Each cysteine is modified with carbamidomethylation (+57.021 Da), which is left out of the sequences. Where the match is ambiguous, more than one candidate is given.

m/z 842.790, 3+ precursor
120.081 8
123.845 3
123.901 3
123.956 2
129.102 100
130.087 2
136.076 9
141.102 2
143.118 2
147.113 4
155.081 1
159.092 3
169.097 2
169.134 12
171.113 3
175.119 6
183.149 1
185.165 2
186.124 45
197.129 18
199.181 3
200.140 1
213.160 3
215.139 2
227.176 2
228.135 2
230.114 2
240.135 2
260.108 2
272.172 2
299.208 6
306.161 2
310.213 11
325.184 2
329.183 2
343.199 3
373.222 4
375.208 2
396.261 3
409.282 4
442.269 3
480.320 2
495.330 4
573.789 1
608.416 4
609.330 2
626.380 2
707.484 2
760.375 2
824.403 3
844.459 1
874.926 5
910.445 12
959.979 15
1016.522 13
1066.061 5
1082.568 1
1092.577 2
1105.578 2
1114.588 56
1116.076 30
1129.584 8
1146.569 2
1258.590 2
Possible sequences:
1. LGKPVIVATQMLESMTSNPRPTR (moderate, 80%)
2. LGKPVIVATQMLESM[Oxidation]TANPRPTR (very weak, 10%)
Precursor neutral mass: 2525.348 Da
Peak annotations (top candidate): 141.102: b3-H2O++, 143.118: a2+, 171.113: b2+, 175.119: y1+, 299.208: b3+, 310.213: internal PVI, 373.222: y3+, 396.261: b4+, 409.282: internal PVIV, 480.320: internal PVIVA, 495.330: b5+, 573.789: y10++, 608.416: b6+, 626.380: y5+, 707.484: b7+, 760.375: y13++, 824.403: y14++, 874.926: y15++, 910.445: y16++, 959.979: y17++, 1016.522: y18++, 1066.061: y19++, 1105.578: y20-H2O++, 1114.588: y20++, 1146.569: y10+, 1258.590: y11-NH3+

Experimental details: Proteolysis was carried out with trypsin. Measured on Q Exactive HF (HCD).